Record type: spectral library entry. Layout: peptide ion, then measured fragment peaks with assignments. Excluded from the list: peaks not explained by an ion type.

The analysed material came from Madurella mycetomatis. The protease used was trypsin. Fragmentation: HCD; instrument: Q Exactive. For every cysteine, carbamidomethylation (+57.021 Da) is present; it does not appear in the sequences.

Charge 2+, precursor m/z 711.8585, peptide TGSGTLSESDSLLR
mz: 145.06; I: 0.04; annotation: internal GS / mz: 158.09; I: 0.08; annotation: y1-NH3+
mz: 159.08; I: 0.22; annotation: b2+ / mz: 175.12; I: 0.29; annotation: y1+
mz: 184.07; I: 0.04; annotation: internal GSG-H2O / mz: 187.14; I: 0.08; annotation: internal TL-CO
mz: 201.12; I: 0.09; annotation: internal LS / mz: 202.08; I: 0.05; annotation: internal GSG
mz: 215.14; I: 0.09; annotation: internal TL / mz: 217.08; I: 0.05; annotation: internal SE
mz: 228.10; I: 0.13; annotation: b3-H2O+ / mz: 246.11; I: 0.10; annotation: b3+
mz: 271.18; I: 0.09; annotation: y2-NH3+ / mz: 285.12; I: 0.15; annotation: b4-H2O+
mz: 386.17; I: 0.09; annotation: b5-H2O+ / mz: 488.32; I: 0.31; annotation: y4+
mz: 603.35; I: 0.05; annotation: y5+ / mz: 690.38; I: 0.31; annotation: y6+
mz: 819.42; I: 0.26; annotation: y7+ / mz: 888.45; I: 0.07; annotation: y8-H2O+
mz: 906.45; I: 1.00; annotation: y8+ / mz: 1019.54; I: 0.38; annotation: y9+
mz: 1120.59; I: 0.11; annotation: y10+ / mz: 1177.61; I: 0.22; annotation: y11+
mz: 1264.65; I: 0.07; annotation: y12+
How sure: 99%